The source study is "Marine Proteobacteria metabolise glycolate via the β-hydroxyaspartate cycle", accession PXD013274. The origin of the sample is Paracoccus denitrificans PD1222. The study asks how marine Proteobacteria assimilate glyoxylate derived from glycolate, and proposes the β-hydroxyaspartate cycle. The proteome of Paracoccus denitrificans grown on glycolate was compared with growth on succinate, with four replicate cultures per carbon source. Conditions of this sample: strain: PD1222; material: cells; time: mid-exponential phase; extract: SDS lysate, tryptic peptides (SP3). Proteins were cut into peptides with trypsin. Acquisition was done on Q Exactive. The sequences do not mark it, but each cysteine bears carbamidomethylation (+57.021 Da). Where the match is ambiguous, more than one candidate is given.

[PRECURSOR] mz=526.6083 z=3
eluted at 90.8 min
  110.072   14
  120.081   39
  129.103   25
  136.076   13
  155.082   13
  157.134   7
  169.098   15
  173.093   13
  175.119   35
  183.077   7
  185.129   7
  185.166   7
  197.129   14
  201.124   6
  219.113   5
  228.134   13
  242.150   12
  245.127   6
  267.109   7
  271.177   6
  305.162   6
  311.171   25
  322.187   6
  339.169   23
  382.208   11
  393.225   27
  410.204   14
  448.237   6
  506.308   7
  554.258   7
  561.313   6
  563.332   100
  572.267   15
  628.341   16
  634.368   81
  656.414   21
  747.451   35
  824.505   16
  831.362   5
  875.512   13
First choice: EAGVASGMQLAGIAFR
Conf.: near certain
Modifications: none
Chemical formula: C68H112N20O21S
Calculated monoisotopic mass: 1576.8032 Da
Share of listed intensity explained: 68%
Cleavages seen: 9 of 15
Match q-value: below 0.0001
Species: Paracoccus denitrificans
Labelled peaks: 175.119 = y1, 322.187 = y2, 393.225 = y3, 506.308 = y4, 563.332 = y5, 634.368 = y6, 747.451 = y7, 875.512 = y8, 572.267 = b7, 831.362 = b9, 305.162 = y2-NH3, 183.077 = b2-H2O, 339.169 = b4-H2O, 410.204 = b5-H2O, 554.258 = b7-H2O, 173.093 = a2, 157.134 = internal LA-CO, 185.129 = internal LA, 219.113 = internal AF, 228.134 = internal AGV, 242.150 = internal QL, 120.081 = immonium F